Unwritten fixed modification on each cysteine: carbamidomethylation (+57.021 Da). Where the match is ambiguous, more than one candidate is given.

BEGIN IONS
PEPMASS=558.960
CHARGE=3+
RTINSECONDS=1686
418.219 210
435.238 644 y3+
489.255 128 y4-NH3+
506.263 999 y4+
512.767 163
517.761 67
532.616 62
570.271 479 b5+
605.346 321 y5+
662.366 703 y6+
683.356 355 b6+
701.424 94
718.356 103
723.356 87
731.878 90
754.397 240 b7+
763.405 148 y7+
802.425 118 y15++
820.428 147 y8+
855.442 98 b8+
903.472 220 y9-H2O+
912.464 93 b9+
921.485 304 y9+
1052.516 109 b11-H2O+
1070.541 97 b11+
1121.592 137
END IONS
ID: ATHIM[Oxidation]IATGTGVAPYR 0.99
Mods: oxidation on M5 | Formula: C73H119N21O22S | Calculated mass: 1673.8559 Da | Residues the ladder does not order: T2-M5, P14-R16

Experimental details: Organism of origin: Arabidopsis thaliana. Experimental condition: strain: Col-0; time: 2.5 weeks growth; medium: soil, 16 hour photoperiod. Protein cleavage by trypsin. Instrument: Q Exactive.